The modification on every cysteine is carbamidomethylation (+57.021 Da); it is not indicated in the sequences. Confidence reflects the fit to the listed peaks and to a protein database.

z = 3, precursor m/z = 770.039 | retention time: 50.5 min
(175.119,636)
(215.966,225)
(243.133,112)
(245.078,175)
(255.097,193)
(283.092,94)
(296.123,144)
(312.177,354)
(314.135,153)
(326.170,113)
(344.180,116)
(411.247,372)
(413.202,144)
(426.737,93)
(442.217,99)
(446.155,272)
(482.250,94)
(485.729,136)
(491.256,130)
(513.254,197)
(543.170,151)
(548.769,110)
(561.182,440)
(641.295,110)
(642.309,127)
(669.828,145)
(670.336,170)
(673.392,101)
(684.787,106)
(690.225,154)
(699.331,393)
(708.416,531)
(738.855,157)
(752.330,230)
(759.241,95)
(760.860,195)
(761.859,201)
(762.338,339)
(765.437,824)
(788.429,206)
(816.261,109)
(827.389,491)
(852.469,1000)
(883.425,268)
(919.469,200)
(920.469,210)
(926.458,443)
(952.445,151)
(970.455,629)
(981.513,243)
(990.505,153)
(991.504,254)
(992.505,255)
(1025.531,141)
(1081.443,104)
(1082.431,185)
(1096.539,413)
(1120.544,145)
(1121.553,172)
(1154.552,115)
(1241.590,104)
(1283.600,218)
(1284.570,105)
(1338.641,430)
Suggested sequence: RPADESNLSPSEVVQWSNHR
Reliability: 0.99
Mods: none
Calculated monoisotopic mass: 2307.0992 Da
Matched intensity: 41%
Cleavages seen: 11 of 19
Species: Mus musculus
Observed mass: 2307.095 Da
Order not fixed by the main ion series: R1-L8, S17-N18
Fragment ions:
* 175.119 = y1
* 970.455 = b9
* 827.389 = y6
* 926.458 = y7
* 1338.641 = y11
* 699.331 = y5
* 312.177 = y2
* 446.155 = int DESN
* 883.425 = b8
* 752.330 = b7-18
* 1283.600 = b12
* 513.254 = y4
* 670.336 = y11^2 M+1
* 314.135 = int PSE
* 952.445 = b9-18
* 669.828 = y11^2
* 296.123 = int PSE-18
* 413.202 = int PSEV
* 1025.531 = y8
* 485.729 = b9^2
* 642.309 = b12^2
* 1154.552 = b11
* 1241.590 = y10
* 442.217 = b8^2

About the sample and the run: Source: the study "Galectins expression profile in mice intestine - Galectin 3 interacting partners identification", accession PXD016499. Species: Mus musculus. The protein sample was treated with trypsin for digestion. Precursors were fragmented using HCD.